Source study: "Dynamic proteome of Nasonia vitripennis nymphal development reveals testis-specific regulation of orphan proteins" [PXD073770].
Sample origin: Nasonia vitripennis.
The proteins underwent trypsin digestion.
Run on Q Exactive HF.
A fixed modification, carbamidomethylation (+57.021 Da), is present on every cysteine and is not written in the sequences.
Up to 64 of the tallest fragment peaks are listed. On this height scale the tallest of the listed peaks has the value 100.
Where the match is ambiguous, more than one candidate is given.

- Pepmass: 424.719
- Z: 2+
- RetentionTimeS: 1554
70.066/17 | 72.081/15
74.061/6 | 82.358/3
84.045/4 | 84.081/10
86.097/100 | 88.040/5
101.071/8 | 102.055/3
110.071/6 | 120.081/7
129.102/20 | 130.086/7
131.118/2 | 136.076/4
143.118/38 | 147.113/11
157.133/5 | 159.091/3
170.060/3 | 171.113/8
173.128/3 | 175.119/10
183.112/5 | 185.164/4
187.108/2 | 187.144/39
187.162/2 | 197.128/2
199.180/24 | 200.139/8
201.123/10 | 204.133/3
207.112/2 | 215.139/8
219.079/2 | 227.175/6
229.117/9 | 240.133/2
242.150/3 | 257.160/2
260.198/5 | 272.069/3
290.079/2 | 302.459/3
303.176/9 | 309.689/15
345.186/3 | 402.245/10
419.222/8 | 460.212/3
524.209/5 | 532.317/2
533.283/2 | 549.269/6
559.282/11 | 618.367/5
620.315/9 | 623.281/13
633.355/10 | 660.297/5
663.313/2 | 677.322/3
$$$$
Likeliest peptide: LDSMVAGR
ID confidence: very strong
Mods: none; Formula: C34H61N11O12S; Matched intensity: 32%; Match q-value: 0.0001
Interpreted peaks:
ion	m/z
immonium V	72.081
immonium L/I	86.097
immonium D	88.040
y1	175.119
a2	201.123
b2	229.117
y3	303.176
y4	402.245
y5	533.283
y6	620.315